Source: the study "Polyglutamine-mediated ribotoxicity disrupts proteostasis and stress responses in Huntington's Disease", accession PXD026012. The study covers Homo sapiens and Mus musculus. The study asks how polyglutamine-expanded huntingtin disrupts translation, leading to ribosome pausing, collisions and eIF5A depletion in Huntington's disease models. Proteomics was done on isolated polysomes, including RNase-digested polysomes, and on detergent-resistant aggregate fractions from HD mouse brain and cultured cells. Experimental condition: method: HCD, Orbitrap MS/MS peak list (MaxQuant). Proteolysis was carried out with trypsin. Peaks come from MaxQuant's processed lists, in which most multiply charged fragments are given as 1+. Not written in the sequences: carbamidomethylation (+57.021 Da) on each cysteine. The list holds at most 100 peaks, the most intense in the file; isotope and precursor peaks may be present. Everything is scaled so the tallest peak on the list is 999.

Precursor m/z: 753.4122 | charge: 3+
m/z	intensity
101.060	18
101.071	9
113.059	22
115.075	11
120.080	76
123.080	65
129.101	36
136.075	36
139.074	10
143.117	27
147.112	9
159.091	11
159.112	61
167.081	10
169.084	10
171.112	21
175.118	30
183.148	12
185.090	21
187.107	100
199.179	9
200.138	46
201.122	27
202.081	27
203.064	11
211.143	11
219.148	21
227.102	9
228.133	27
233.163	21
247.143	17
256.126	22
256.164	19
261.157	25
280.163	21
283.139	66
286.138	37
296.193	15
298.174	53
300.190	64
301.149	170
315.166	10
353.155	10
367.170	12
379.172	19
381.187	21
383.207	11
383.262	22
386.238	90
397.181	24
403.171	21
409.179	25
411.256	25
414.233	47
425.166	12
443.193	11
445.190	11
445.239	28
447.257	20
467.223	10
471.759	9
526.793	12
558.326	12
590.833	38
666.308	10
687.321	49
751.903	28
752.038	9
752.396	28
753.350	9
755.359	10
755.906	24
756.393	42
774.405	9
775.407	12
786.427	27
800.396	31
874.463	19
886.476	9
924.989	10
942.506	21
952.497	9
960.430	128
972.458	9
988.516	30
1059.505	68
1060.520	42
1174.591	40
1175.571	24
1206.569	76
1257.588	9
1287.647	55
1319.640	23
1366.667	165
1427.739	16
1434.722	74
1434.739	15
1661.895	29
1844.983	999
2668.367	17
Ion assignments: 120.08 immonium F; 159.11 a2; 167.08 int PS-H2O; 175.12 y1; 183.15 int IP-CO; 185.09 int PS; 187.11 b2; 200.14 int NI-CO; 201.12 int SL; 202.08 int SN; 211.14 int IP; 228.13 int NI; 233.16 int IF-CO; 261.16 int IF; 280.16 int IPS-H2O; 283.14 b3-H2O; 296.19 int K[Crotonyl]V; 298.17 int IPS; 301.15 b3; 315.17 int SNI; 386.24 a4; 411.26 int IPSL; 414.23 b4; 558.33 int PSLIF; 774.41 y13^2+; 786.43 y6; 874.46 y15^2+; 988.52 y8; 1174.59 y10; 1287.65 y11; 1434.74 y12; 1844.98 y16
Possible sequences:
1. VSNIPSLIFLDATTGK[Crotonyl]VVCR	very low, 25%
Precursor neutral mass: 2257.215 Da